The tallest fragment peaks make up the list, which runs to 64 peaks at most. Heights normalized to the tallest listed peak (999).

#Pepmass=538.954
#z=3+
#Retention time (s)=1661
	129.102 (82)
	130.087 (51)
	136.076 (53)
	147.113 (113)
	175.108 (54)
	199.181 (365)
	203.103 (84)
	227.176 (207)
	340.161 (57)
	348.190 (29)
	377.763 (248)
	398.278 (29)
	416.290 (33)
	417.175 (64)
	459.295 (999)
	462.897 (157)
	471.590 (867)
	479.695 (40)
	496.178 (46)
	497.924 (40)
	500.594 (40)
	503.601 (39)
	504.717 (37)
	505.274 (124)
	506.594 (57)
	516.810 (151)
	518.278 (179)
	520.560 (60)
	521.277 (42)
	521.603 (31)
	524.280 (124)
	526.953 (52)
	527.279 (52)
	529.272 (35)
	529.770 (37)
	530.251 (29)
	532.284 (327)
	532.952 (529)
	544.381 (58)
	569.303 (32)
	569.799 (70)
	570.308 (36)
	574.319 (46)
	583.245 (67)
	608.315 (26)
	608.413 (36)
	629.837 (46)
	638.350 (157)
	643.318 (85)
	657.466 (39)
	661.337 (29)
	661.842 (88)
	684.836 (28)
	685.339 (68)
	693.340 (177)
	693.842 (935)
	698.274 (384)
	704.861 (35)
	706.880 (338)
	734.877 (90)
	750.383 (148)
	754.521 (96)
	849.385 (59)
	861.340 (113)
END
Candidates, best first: {"TTHQDDYPIKGLVK": 0.99}
Modifications: none | Calculated mass: 1613.8413 Da | Matched intensity: 58% | Bonds covered: 12 of 13 | Precursor neutral mass: 1613.840 Da | Stretches of unproven order: G11-L12
Peak identities:
m/z 129.102: y1-H2O
m/z 130.087: y1-NH3
m/z 136.076: Imm-Y
m/z 147.113: y1
m/z 175.108: a2
m/z 203.103: b2
m/z 340.161: b3
m/z 377.763: y7 2+
m/z 398.278: y4-H2O
m/z 416.290: y4
m/z 459.295: y8 2+
m/z 471.590: y12 3+
m/z 479.695: b8 2+
m/z 496.178: internal HQDD
m/z 505.274: y13 3+
m/z 516.810: y9 2+
m/z 532.952: p-H2O 3+
m/z 544.381: y5
m/z 574.319: y10 2+
m/z 583.245: b5
m/z 608.413: internal PIKGLV
m/z 629.837: y11-NH3 2+
m/z 638.350: y11 2+
m/z 657.466: y6
m/z 685.339: b12 2+
m/z 698.274: b6
m/z 706.880: y12 2+
m/z 734.877: b13 2+
m/z 754.521: y7
m/z 861.340: b7

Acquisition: The sample: run type: standard. The spectra were recorded with HCD fragmentation. Material: synthetic peptides.